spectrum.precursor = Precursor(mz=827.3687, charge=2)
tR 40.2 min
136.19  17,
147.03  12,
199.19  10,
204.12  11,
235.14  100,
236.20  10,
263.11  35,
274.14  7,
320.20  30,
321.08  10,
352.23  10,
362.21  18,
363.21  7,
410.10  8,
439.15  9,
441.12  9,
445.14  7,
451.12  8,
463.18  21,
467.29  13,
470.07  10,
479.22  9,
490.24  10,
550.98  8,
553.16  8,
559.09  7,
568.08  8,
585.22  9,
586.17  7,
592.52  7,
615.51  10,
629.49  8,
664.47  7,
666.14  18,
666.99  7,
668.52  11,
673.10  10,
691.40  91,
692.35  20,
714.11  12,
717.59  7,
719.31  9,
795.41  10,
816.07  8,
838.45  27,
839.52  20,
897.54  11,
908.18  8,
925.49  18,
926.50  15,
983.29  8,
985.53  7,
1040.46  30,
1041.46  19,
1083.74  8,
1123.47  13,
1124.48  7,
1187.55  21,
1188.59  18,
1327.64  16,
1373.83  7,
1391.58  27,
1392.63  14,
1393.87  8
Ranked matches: {"YVGFM[+15.9949]DSFPMTASGK": "very strong"}
Formula: C74H108N16O23S2 | Calculated mass: 1652.7215 Da | Mass error: +0.8 ppm | Intensity explained: 57% | Protein: AMP-dependent synthetase and ligase (Ccel_1862, B8I367) | Protein positions: 515-529 | Protein's organism: Ruminiclostridium cellulolyticum | Observed mass: 1652.723 Da
Assigned peaks: {"147.03": "y1+", "204.12": "y2+", "235.14": "a2+", "263.11": "b2+", "274.14": "y3-NH3+", "320.20": "b3+", "362.21": "y4+", "439.15": "a4+", "445.14": "y5-H2O+", "463.18": "y5+", "467.29": "b4+", "691.40": "y7+", "692.35": "y7+ isotope", "838.45": "y8+", "925.49": "y9+", "1040.46": "y10+", "1041.46": "y10+ isotope", "1187.55": "y11+", "1188.59": "y11+ isotope", "1391.58": "y13+", "1392.63": "y13+ isotope"}

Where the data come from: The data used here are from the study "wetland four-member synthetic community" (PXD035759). Sample conditions: organism: Ruminiclostridium cellulolyticum + Desulfovibrio vulgaris + Methanospirillum hungatei + Methanosaeta concilii; strain: H10 + Hildenborough + JF-1 + GP6; material: cells (quad-culture cell pellet); medium: modified VM medium with 10 g/L cellulose. Enzyme used for proteolysis: trypsin. MS2 spectra: HCD, acquired on LTQ Orbitrap Elite. Fragments were measured at unit resolution, so match them within 0.5 m/z.